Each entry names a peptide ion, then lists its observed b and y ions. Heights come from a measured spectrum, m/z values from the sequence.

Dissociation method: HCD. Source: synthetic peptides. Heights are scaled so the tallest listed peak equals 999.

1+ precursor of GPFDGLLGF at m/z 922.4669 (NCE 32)
155.081|90 [b2]; 223.108|80 [y2]; 302.150|240 [b3]; 336.192|80 [y3]; 417.177|999 [b4];
474.198|110 [b5]; 587.282|400 [b6]; 700.366|160 [b7]

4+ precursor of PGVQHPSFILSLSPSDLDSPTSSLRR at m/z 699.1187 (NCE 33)
155.081|110 [b2]; 175.119|250 [y1]; 254.150|50 [b3]; 352.180|160 [b7^2+]; 382.208|90 [b4];
408.738|30 [y7^2+]; 425.714|310 [b8^2+]; 452.254|769 [y8^2+]; 477.579|180 [y13^3+]; 482.256|220 [b9^2+];
506.590|30 [y14^3+]; 509.767|70 [y9^2+]; 519.267|410 [b5]; 538.798|60 [b10^2+]; 566.309|500 [y10^2+];
582.314|110 [b11^2+]; 616.320|20 [b6]; 623.823|120 [y11^2+]; 667.339|320 [y12^2+]; 703.352|70 [b7];
715.865|999 [y13^2+]; 759.381|699 [y14^2+]; 774.414|30 [b15^2+]; 815.923|240 [y15^2+]; 847.442|40 [y23^3+];
850.421|450 [b8]; 859.439|599 [y16^2+]; 888.470|20 [b17^2+]; 903.501|200 [y8]; 915.981|260 [y17^2+];
963.505|260 [b9]; 972.523|50 [y18^2+]; 989.499|20 [b19^2+]; 1018.528|20 [y9]; 1046.058|30 [y19^2+];
1076.589|80 [b10]; 1088.550|20 [b21^2+]; 1089.574|30 [y20^2+]; 1163.621|60 [b11]

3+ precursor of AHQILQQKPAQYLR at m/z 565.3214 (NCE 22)
175.119|20 [y1]; 209.103|450 [b2]; 337.162|120 [b3]; 346.198|10 [b6^2+]; 374.211|100 [y6^2+];
438.259|30 [y7^2+]; 450.246|70 [b4]; 474.275|50 [b8^2+]; 502.288|20 [y8^2+]; 522.801|10 [b9^2+];
558.320|20 [b10^2+]; 563.330|70 [b5]; 566.317|999 [y9^2+]; 579.325|10 [y4]; 622.859|100 [y10^2+];
650.362|10 [y5]; 679.401|150 [y11^2+]; 691.389|50 [b6]; 743.430|500 [y12^2+]; 747.415|260 [y6];
819.447|80 [b7]; 947.542|10 [b8]

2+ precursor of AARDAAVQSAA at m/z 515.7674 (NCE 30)
143.081|20 [b2]; 161.092|320 [y2]; 248.124|170 [y3]; 278.646|30 [b6^2+]; 299.183|30 [b3];
328.180|170 [b7^2+]; 376.183|70 [y4]; 392.209|300 [b8^2+]; 414.210|20 [b4]; 435.725|290 [b9^2+];
471.244|20 [b10^2+]; 485.247|80 [b5]; 556.284|519 [b6]; 655.352|999 [b7]; 783.411|539 [b8];
870.443|250 [b9]; 941.480|10 [b10]

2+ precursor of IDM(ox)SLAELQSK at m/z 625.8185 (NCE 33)
147.113|80 [y1]; 229.118|270 [b2]; 234.145|330 [y2]; 362.203|230 [y3]; 376.154|230 [b3];
463.186|120 [b4]; 475.287|370 [y4]; 511.763|70 [y9^2+]; 569.276|30 [y10^2+]; 576.270|20 [b5];
604.330|330 [y5]; 647.307|10 [b6]; 675.367|999 [y6]; 776.349|40 [b7]; 788.451|380 [y7];
875.483|689 [y8]; 1022.519|130 [y9]; 1137.546|210 [y10]

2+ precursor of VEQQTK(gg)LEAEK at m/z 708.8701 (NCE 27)
147.113|320 [y1]; 229.118|589 [b2]; 276.155|280 [y2]; 347.193|559 [y3]; 357.177|310 [b3];
476.235|599 [y4]; 485.235|240 [b4]; 571.296|110 [b9^2+]; 589.319|999 [y5]; 594.815|679 [y9^2+];
635.817|140 [b10^2+]; 659.336|460 [y10^2+]; 828.421|220 [b6]; 831.457|500 [y6]; 932.505|879 [y7];
1060.563|849 [y8]; 1070.548|200 [b8]; 1141.585|140 [b9]; 1188.622|559 [y9]; 1270.627|200 [b10]

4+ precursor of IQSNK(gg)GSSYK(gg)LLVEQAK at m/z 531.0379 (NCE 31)
147.113|130 [y1]; 218.150|120 [y2]; 242.150|380 [b2]; 287.663|30 [y5^2+]; 329.182|120 [b3];
343.185|50 [b5^2+]; 344.205|40 [y6^2+]; 346.208|120 [y3]; 371.696|20 [b6^2+]; 400.747|10 [y7^2+];
431.578|20 [y10^3+]; 441.221|10 [b10^3+]; 443.225|40 [b4]; 475.251|509 [y4]; 478.916|20 [b11^3+];
521.816|100 [y8^2+]; 540.259|30 [b9^2+]; 560.309|30 [y13^3+]; 574.320|999 [y5]; 603.348|90 [y9^2+];
627.334|40 [y15^3+]; 635.334|40 [b15^3+]; 646.864|40 [y10^2+]; 661.328|80 [b10^2+]; 685.363|50 [b5];
687.404|619 [y6]; 717.870|90 [b11^2+]; 718.891|90 [y12^2+]; 774.412|20 [b12^2+]; 800.488|340 [y7];
1042.625|50 [y8]; 1079.512|20 [b9]

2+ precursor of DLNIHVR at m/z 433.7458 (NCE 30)
175.119|320 [y1]; 229.118|250 [b2]; 262.669|30 [y4^2+]; 274.187|170 [y2]; 319.690|200 [y5^2+];
343.161|210 [b3]; 376.232|120 [y6^2+]; 411.246|669 [y3]; 456.245|40 [b4]; 524.330|410 [y4];
593.304|50 [b5]; 638.373|999 [y5]

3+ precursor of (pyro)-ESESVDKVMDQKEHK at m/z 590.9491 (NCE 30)
147.113|360 [y1]; 199.071|340 [b2]; 271.158|20 [y4^2+]; 284.172|320 [y2]; 328.114|260 [b3];
335.188|460 [y5^2+]; 379.172|20 [b7^2+]; 392.701|110 [y6^2+]; 413.214|140 [y3]; 415.146|370 [b4];
458.221|180 [y7^2+]; 507.755|140 [y8^2+]; 514.214|100 [b5]; 541.309|140 [y4]; 571.803|360 [y9^2+];
629.316|999 [y10^2+]; 669.368|170 [y5]; 678.851|549 [y11^2+]; 722.367|919 [y12^2+]; 744.338|140 [b13^2+];
757.336|90 [b7]; 784.395|380 [y6]; 786.888|100 [y13^2+]; 812.867|360 [b14^2+]; 856.405|390 [b8];
915.435|290 [y7]; 987.445|50 [b9]; 1014.504|120 [y8]; 1102.472|370 [b10]; 1230.531|30 [b11];
1487.668|20 [b13]

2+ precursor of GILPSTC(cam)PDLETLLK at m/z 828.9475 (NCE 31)
147.113|120 [y1]; 171.113|420 [b2]; 260.197|120 [y2]; 284.197|150 [b3]; 373.281|50 [y3];
381.250|10 [b4]; 416.245|10 [y7^2+]; 464.771|50 [y8^2+]; 474.329|140 [y4]; 544.786|90 [y9^2+];
595.310|40 [y10^2+]; 603.371|80 [y5]; 687.353|999 [y12^2+]; 716.455|160 [y6]; 729.360|10 [b7];
743.895|180 [y13^2+]; 831.482|60 [y7]; 928.535|919 [y8]; 1088.566|280 [y9]; 1189.613|260 [y10];
1276.645|340 [y11]; 1373.698|689 [y12]; 1486.782|20 [y13]

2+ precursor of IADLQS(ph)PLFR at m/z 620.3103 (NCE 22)
175.119|330 [y1]; 185.128|599 [b2]; 300.155|769 [b3]; 322.187|330 [y2]; 413.239|470 [b4];
414.194|260 [y6^2+]; 532.324|659 [y4]; 541.298|360 [b5]; 563.768|340 [y9^2+]; 699.323|819 [y5];
827.381|340 [y6]; 940.465|420 [y7]; 1055.492|999 [y8]; 1126.529|370 [y9]

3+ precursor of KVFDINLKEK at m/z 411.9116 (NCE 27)
147.113|151 [y1]; 228.171|50 [b2]; 259.171|61 [y4^2+]; 276.155|202 [y2]; 316.192|101 [y5^2+];
372.734|373 [y6^2+]; 375.239|50 [b3]; 404.250|363 [y3]; 430.248|121 [y7^2+]; 490.266|757 [b4];
503.782|999 [y8^2+]; 517.334|525 [y4]; 544.311|71 [b9^2+]; 553.316|545 [y9^2+]; 603.350|182 [b5];
631.377|605 [y5]; 717.393|91 [b6]; 744.461|283 [y6]; 830.477|40 [b7]; 859.488|504 [y7];
1006.557|151 [y8]

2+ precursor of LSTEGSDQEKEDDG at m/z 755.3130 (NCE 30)
191.066|190 [y2]; 201.123|340 [b2]; 431.214|90 [b4]; 540.210|90 [y10^2+]; 563.231|340 [y5];
655.255|180 [y12^2+]; 692.273|130 [y6]; 820.332|160 [y7]; 935.359|200 [y8]; 1022.391|270 [y9];
1079.412|999 [y10]; 1208.455|370 [y11]; 1309.503|220 [y12]; 1396.535|210 [y13]

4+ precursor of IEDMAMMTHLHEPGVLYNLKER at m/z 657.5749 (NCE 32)
175.119|220 [y1]; 243.134|779 [b2]; 273.174|20 [y4^2+]; 304.162|80 [y2]; 330.195|40 [y5^2+];
358.161|519 [b3]; 396.896|20 [y10^3+]; 411.727|140 [y6^2+]; 432.257|170 [y3]; 468.269|200 [y7^2+];
489.201|20 [b4]; 517.803|30 [y8^2+]; 523.291|20 [y13^3+]; 545.341|140 [y4]; 568.978|40 [y14^3+];
594.840|999 [y10^2+]; 602.660|90 [y15^3+]; 646.340|120 [y16^3+]; 655.788|30 [b11^2+]; 659.383|410 [y5];
690.020|210 [y17^3+]; 713.699|330 [y18^3+]; 720.309|20 [b12^2+]; 727.891|160 [y12^2+]; 757.380|150 [y19^3+];
768.836|20 [b13^2+]; 784.433|140 [y13^2+]; 795.722|330 [y20^3+]; 797.347|40 [b14^2+]; 822.447|619 [y6];
838.736|140 [y21^3+]; 852.963|150 [y14^2+]; 903.487|250 [y15^2+]; 935.531|430 [y7]; 969.007|330 [y16^2+];
1034.527|300 [y17^2+]; 1060.426|20 [b9]; 1070.046|280 [y18^2+]; 1091.621|100 [y9]; 1135.566|40 [y19^2+];
1188.674|569 [y10]; 1317.716|90 [y11]; 1454.775|100 [y12]; 1567.859|20 [y13]